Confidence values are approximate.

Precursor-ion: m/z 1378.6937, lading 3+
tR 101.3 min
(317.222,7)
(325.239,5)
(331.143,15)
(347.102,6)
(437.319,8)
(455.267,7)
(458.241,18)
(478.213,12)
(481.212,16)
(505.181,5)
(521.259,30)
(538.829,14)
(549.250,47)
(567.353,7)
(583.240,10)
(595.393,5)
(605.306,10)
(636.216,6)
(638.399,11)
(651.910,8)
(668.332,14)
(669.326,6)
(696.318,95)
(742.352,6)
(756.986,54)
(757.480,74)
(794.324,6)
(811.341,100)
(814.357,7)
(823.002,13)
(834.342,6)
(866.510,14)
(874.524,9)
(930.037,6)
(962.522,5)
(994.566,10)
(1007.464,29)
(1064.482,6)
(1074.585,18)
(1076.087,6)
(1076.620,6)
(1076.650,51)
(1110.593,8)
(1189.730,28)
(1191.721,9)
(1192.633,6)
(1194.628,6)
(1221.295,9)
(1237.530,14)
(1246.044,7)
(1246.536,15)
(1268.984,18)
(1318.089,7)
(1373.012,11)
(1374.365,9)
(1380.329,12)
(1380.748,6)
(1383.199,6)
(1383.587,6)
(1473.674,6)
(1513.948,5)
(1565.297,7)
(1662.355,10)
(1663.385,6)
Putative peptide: GC(pam)VFAFDPVGSMTQQLYAC(cam)EGSAMPLILPILDAHILGK
Posterior probability: 70%
Next best: none in contention
Neutral mass: 4133.059 Da
Fragment annotation: 317.222 [y3]; 331.143 [b3]; 347.102 [int. C(cam)EG]; 455.267 [int. MPLI]; 478.213 [b4]; 481.212 [int. FAFD]; 538.829 [y10++]; 549.250 [b5]; 567.353 [y5]; 638.399 [y6]; 651.910 [y12++]; 696.318 [b6]; 756.986 [y14++]; 757.480 [y14++ iso1]; 811.341 [b7]; 866.510 [y8]; 930.037 [y18++]; 994.566 [y19++]; 1007.464 [b9]; 1064.482 [b10]; 1074.585 [y20++]; 1076.650 [y10]; 1189.730 [y11]; 1373.012 [prec-NH3+++]; 1383.587 [b13]; 1662.355 [y31++]

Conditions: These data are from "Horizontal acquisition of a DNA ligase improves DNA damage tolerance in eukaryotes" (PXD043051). The material is from Adineta vaga. Experimental condition: material: whole animal soluble protein extract. The digesting enzyme was trypsin. Mass spectrometer used: timsTOF Pro.